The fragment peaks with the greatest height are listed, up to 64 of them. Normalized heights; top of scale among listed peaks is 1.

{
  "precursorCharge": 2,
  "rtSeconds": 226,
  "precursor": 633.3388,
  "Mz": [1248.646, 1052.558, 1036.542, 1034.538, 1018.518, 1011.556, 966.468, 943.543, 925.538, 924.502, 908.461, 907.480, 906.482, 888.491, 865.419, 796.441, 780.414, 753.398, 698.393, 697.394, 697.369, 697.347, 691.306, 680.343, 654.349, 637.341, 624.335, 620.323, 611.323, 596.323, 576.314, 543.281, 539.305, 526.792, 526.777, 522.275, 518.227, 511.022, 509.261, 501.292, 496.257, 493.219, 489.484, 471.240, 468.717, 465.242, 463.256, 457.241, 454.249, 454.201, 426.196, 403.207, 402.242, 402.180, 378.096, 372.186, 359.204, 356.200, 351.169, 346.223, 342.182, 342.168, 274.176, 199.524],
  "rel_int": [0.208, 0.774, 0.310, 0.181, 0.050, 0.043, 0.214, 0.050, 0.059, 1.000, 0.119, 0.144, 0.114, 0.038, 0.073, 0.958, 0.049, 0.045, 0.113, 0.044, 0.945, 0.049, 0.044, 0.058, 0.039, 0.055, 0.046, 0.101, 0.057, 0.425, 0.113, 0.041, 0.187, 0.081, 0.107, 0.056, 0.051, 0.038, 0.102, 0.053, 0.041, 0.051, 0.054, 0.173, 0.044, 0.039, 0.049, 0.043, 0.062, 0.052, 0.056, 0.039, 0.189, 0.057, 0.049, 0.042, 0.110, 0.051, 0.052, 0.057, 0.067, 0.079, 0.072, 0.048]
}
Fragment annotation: 924.502 y9+, 796.441 y8+, 697.369 y7+, 1052.558 y10+, 596.323 y6+, 402.242 y4+, 539.305 y5+, 1034.538 y10-H2O+, 907.480 y9-NH3+, 906.482 y9-H2O+, 576.314 y11++, 526.777 y10++, 342.182 b3+, 454.249 y9-NH3++, 680.343 y7-NH3+, 522.275 y5-NH3+, 624.335 parent-H2O++, 457.241 internal-QQVT
Proposed peptide: [+57.0215]-GVQQVTGHGGLR, 0.85
Molecular formula: C52H88N20O17
Calculated mass: 1264.6636 Da
Explained intensity: 62%
From protein: NADH dehydrogenase [ubiquinone] 1 alpha subcomplex subunit 12 (Ndufa12, Q7TMF3)
Protein positions: 10-21
Order not fixed by the main ion series: G9-R12

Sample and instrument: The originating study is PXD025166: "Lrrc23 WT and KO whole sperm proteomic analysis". Sample from Mus musculus. The protease here was trypsin. Measured on timsTOF Pro.